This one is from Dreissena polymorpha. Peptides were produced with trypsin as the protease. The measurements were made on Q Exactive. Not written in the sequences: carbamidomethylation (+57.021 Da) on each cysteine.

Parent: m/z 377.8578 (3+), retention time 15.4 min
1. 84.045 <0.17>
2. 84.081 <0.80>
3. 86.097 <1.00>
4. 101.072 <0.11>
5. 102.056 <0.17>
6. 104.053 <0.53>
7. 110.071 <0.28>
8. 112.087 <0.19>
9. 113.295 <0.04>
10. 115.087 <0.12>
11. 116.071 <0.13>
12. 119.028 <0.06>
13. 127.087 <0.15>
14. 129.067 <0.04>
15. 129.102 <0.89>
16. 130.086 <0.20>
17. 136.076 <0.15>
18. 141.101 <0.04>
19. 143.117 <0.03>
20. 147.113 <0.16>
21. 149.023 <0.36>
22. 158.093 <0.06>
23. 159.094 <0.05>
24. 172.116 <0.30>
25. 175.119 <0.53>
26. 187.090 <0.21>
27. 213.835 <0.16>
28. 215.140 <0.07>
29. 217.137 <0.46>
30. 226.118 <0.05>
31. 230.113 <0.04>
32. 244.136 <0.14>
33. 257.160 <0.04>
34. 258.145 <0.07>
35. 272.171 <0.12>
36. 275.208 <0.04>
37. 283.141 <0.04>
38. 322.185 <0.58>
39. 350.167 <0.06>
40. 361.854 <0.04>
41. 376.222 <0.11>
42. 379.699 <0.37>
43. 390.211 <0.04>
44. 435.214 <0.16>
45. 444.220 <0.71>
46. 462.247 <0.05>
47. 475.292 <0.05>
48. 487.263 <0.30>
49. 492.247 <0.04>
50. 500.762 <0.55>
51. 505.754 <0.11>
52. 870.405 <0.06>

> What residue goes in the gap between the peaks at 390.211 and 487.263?
gap=97.052; residue=proline (P); residue mass=97.053

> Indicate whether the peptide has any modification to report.
No, nothing to report.

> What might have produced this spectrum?
MIEDRPSQR 0.99

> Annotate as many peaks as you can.
E-H2O immonium 84.045, L/I immonium 86.097, Q immonium 101.072, E immonium 102.056, M immonium 104.053, R-NH3 immonium 112.087, y1-NH3 158.093, y1 175.119, a2 217.137, y4++ 244.136, y5++ 322.185, y6++ 379.699, y3 390.211, y7-H2O++ 435.214, y7++ 444.220, y4 487.263, y8-NH3++ 492.247, y8++ 500.762, y7-NH3 870.405